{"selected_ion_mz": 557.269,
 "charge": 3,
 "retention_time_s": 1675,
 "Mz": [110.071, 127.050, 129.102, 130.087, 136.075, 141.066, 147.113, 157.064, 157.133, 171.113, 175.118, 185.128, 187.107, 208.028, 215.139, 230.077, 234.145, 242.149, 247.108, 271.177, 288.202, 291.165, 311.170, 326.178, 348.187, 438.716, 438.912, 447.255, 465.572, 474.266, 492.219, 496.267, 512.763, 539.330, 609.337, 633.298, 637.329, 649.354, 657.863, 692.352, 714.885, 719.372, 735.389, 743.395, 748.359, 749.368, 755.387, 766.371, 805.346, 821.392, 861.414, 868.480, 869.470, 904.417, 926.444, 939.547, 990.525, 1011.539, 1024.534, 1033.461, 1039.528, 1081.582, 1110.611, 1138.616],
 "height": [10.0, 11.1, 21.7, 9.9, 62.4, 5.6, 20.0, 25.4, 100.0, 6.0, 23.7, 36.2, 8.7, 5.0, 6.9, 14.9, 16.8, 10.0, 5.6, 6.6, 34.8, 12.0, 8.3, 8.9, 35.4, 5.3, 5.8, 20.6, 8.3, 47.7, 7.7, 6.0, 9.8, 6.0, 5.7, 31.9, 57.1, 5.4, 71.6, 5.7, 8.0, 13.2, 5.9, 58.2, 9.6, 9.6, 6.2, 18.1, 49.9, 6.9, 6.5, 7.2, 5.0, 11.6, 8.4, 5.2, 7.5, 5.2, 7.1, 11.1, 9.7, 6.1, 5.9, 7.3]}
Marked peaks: 175.118: y1 | 288.202: y2 | 474.266: y4 | 637.329: y5 | 766.371: y6 | 749.368: y12^2 | 492.219: b4 | 805.346: b7 | 904.417: b8 | 1033.461: b9 | 271.177: y2-17 | 748.359: y6-18 | 136.075: Y immonium
Best hit: GDYRPTDVEYGELR
Match confidence: near certain
Also possible: n/a
PTMs: none; Molecular formula: C72H108N20O26; Explained intensity: 32%; Bond coverage: 8 of 13; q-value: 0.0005; Measured neutral mass: 1668.785 Da; Stretches of unproven order: G1-D2, Y3-R4, P5-D7, G11-E12

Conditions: Protein cleavage by trypsin. Note that the data were acquired on Q Exactive with HCD fragmentation.